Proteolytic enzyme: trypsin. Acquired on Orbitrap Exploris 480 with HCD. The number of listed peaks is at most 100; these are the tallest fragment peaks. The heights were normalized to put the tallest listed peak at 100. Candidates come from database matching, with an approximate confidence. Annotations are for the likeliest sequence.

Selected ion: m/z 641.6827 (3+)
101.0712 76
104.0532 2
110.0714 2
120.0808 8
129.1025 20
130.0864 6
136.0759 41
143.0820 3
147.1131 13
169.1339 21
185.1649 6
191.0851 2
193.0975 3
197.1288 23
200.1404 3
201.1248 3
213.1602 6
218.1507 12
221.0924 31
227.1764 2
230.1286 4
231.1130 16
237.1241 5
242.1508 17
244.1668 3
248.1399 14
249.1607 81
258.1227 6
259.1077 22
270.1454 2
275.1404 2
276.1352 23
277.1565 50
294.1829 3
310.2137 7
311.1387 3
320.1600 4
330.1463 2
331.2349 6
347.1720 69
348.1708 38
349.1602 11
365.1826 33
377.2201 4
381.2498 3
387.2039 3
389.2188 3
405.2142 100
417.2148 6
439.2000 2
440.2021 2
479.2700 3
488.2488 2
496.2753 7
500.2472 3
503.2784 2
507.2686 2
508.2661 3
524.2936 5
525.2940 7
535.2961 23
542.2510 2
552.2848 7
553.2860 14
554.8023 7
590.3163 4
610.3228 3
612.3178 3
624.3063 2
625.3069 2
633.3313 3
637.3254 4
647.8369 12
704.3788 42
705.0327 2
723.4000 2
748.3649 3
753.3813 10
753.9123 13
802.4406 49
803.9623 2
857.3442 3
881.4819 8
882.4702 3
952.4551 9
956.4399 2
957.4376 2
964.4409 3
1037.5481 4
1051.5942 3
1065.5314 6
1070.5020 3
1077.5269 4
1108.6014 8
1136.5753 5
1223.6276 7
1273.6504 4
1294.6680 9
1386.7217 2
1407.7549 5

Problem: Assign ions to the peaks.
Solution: 147.1131 [y1+] | 218.1507 [y2+] | 331.2349 [y3+] | 503.2784 [y5+] | 590.3163 [y6+] | 753.3813 [y7+] | 881.4819 [y8+] | 1108.6014 [y11+] | 554.8023 [y11++] | 1223.6276 [y12+] | 612.3178 [y12++] | 1294.6680 [y13+] | 647.8369 [y13++] | 1407.7549 [y14+] | 704.3788 [y14++] | 753.9123 [y15++] | 802.4406 [y16++] | 535.2961 [y16+++] | 221.0924 [b2+] | 320.1600 [b3+] | 417.2148 [b4+] | 129.1025 [y1-H2O+] | 130.0864 [y1-NH3+] | 200.1404 [y2-H2O+] | 201.1248 [y2-NH3+] | 193.0975 [a2+] | 389.2188 [a4+] | 310.2137 [internal PVI] | 381.2498 [internal PVIA] | 496.2753 [internal PVIAD] | 136.0759 [imm. Y]

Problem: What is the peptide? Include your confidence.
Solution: {"YGVPVIADGGIKYSGDIAK": "99%"}